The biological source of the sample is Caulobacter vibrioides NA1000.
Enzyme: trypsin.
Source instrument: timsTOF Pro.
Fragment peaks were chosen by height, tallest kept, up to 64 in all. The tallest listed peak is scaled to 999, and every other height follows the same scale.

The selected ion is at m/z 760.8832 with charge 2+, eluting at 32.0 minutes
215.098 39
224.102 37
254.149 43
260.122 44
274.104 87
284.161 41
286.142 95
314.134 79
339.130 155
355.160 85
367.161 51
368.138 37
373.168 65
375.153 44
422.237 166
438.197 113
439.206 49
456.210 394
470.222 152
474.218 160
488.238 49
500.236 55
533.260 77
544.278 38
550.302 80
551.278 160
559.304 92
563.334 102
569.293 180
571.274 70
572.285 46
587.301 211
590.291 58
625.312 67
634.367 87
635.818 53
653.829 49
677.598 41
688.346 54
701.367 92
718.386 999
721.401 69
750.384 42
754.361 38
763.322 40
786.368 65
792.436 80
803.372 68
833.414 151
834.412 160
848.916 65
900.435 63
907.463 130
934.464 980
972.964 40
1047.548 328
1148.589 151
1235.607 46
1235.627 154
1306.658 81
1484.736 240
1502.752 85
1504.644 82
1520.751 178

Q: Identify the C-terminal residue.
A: K, that is, lysine.

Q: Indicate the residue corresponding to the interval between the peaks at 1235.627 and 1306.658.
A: For a gap of 71.031, the match is alanine (A), with residue mass 71.037.

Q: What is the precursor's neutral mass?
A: The value is 1519.752 Da, the product of (m/z − 1.00728) and 2.

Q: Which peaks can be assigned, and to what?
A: [(422.237, "y(3)"), (550.302, "y(4)"), (718.386, "y(6)"), (833.414, "y(7)"), (934.464, "y(8)"), (1047.548, "y(9)"), (1148.589, "y(10)"), (1235.627, "y(11)"), (1306.658, "y(12)"), (653.829, "y(12)^2"), (286.142, "b(3)"), (373.168, "b(4)"), (474.218, "b(5)"), (587.301, "b(6)"), (688.346, "b(7)"), (803.372, "b(8)"), (900.435, "b(9)"), (701.367, "y(6)-17"), (355.160, "b(4)-18"), (456.210, "b(5)-18"), (569.293, "b(6)-18"), (559.304, "a(6)"), (1520.751, "p"), (260.122, "int AST"), (274.104, "int DAS"), (314.134, "int TDP"), (572.285, "int PAQFQ"), (834.412, "y(7) M+1")]

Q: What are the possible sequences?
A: VDASTITDPAQFQK
Reliability: 0.99

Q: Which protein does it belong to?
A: LemA protein (CCNA_03568, A0A0H3CDF3), residues 92 to 105.

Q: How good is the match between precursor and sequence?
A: Error 0.0 ppm vs. calculated m/z 760.8832.